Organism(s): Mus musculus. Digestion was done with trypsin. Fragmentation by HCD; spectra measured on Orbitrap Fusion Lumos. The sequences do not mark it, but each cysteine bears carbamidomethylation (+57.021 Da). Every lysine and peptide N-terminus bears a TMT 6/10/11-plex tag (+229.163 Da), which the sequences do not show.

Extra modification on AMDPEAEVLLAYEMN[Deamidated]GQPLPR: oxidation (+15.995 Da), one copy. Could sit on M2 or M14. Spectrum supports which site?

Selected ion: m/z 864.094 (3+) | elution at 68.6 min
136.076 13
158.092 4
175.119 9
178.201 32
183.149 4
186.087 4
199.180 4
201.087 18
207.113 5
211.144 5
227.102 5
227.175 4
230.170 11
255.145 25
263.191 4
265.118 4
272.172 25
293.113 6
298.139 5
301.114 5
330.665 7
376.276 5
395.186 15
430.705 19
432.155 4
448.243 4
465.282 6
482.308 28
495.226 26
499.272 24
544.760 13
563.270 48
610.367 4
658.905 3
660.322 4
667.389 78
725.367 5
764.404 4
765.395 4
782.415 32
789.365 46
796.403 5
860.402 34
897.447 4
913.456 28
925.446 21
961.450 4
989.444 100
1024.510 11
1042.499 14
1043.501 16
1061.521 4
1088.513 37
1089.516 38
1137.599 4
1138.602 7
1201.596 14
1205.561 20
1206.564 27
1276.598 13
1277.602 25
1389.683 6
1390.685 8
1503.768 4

Checked against b(3) at 563.270, b(5) at 789.365 and b(7) at 989.444: M2 fits, no fit for M14. The modified site is M2, giving AM[Oxidation]DPEAEVLLAYEMN[Deamidated]GQPLPR.

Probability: 0.99
Marked peaks:
- 136.08: immonium Y
- 158.09: y(1)-NH3
- 175.12: y(1)
- 183.15: PL-CO internal
- 186.09: GQ internal
- 199.18: LL-CO internal
- 201.09: EA internal
- 211.14: PL internal
- 227.10: PE internal
- 227.18: LL internal
- 230.17: whole tag
- 255.15: y(2)-NH3
- 265.12: YE-CO internal
- 272.17: y(2)
- 293.11: YE internal
- 298.14: PEA internal
- 301.11: N[Deamidated]GQ internal
- 432.16: MN[Deamidated]GQ internal
- 448.24: b(2)
- 465.28: y(4)-NH3
- 482.31: y(4)
- 499.27: b(3)-CH4SO
- 563.27: b(3)
- 610.37: y(5)
- 660.32: b(4)
- 667.39: y(6)
- 725.37: b(5)-CH4SO
- 765.40: y(7)-NH3
- 782.42: y(7)
- 789.37: b(5)
- 796.40: b(6)-CH4SO
- 860.40: b(6)
- 913.46: y(8)
- 925.45: b(7)-CH4SO
- 961.45: a(7)
- 989.44: b(7)
- 1024.51: b(8)-CH4SO
- 1042.50: y(9)
- 1043.50: y(9) isotope
- 1088.51: b(8)
- 1089.52: b(8) isotope
- 1137.60: b(9)-CH4SO
- 1201.60: b(9)
- 1205.56: y(10)
- 1206.56: y(10) isotope
- 1276.60: y(11)
- 1389.68: y(12)
- 1390.69: y(12) isotope